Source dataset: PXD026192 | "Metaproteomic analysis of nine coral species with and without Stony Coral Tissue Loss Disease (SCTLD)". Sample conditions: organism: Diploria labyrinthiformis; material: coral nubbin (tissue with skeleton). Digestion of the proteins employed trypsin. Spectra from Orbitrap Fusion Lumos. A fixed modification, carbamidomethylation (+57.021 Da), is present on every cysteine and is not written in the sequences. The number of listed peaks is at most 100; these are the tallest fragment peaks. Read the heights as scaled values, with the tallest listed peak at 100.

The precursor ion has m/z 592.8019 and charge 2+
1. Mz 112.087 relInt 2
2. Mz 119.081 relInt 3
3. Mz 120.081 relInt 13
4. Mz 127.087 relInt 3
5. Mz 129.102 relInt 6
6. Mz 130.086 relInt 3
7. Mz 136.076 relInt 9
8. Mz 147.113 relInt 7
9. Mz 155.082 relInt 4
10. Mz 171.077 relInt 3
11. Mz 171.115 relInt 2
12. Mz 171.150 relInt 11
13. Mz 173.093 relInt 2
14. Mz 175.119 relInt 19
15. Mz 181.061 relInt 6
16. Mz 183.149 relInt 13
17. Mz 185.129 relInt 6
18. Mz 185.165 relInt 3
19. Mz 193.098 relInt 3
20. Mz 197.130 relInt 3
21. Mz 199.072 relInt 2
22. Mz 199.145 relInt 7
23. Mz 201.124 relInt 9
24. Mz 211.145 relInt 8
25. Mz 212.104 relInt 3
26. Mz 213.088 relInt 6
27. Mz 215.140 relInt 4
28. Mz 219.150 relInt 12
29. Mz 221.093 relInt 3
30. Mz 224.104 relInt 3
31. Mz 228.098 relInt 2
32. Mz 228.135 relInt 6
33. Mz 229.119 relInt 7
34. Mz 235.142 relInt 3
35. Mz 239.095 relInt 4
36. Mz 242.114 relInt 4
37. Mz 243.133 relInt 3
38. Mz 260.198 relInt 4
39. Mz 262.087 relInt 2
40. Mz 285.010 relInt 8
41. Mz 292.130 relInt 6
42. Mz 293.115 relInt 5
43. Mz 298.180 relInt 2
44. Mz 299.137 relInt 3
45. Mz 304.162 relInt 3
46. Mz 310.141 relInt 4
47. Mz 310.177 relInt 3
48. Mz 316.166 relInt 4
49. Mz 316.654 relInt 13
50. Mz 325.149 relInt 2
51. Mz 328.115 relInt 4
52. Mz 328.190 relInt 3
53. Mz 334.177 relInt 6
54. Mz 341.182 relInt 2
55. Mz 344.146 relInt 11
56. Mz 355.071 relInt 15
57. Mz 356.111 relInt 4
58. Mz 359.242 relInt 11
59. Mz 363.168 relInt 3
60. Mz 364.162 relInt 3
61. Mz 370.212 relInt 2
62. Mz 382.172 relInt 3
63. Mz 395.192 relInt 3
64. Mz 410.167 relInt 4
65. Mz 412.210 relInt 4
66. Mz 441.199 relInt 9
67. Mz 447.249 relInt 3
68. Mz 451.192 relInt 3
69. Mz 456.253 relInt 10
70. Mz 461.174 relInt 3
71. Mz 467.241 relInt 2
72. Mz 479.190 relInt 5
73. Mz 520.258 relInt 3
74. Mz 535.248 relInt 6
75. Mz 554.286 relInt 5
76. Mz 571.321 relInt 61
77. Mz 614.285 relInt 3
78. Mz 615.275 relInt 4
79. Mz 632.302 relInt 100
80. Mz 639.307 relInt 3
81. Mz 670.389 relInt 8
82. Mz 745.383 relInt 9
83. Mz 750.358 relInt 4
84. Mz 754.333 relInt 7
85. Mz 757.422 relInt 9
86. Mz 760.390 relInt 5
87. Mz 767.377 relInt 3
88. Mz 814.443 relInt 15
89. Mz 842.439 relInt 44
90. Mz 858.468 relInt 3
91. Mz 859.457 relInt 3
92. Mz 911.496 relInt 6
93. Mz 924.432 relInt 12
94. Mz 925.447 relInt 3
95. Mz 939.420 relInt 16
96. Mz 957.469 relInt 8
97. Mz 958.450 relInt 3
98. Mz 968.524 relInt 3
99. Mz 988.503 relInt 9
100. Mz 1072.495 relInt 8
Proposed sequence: ESGPGSVPDLAR
Confidence: 0.99
Modified residues: none
Calculated monoisotopic mass: 1183.5833 Da
Share of listed intensity explained: 24%
Bonds covered: 8 of 11
Measured neutral mass: 1183.589 Da
Ions assigned:
571.32 → y5
175.12 → y1
814.44 → y8
359.24 → y3
456.25 → y9++
757.42 → y7
670.39 → y6
911.50 → y9
410.17 → b5-H2O
242.11 → int SGP
224.10 → int SGP-H2O
212.10 → int GPG
447.25 → y9-H2O++
299.14 → int SGPG
968.52 → y10
614.29 → b7
199.07 → b2-H2O
370.21 → y7-H2O++
341.18 → int PGSV
112.09 → immonium R-NH3